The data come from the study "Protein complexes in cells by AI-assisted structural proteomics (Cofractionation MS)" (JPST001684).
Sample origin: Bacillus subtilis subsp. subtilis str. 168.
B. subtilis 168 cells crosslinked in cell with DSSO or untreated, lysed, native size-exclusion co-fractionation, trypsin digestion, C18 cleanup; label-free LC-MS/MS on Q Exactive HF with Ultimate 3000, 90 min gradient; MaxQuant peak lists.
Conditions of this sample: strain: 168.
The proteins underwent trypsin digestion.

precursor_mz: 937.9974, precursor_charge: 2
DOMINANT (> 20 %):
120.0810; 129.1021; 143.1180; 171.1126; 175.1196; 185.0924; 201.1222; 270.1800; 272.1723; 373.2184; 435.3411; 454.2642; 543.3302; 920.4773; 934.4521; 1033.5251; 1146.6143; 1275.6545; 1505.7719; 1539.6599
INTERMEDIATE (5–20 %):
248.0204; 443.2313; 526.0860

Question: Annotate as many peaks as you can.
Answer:
ion	m/z
imm. F	120.0810
a2	143.1180
b2	171.1126
y1	175.1196
internal VT	201.1222
b3	270.1800
y2	272.1723
y3	373.2184
b5-H2O	454.2642
y5	543.3302
y8	934.4521
y9	1033.5251
y10	1146.6143
y11	1275.6545

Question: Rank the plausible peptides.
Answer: GLVTTQELVDEFGITPR (confidence 99%)

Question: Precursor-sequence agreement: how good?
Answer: Against the calculated m/z of 937.9965, the error is +0.9 ppm.

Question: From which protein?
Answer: Uncharacterized HTH-type transcriptional regulator YtzE (ytzE, O32067), residues 23 to 39.

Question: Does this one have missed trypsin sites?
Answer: Missed cleavages: none.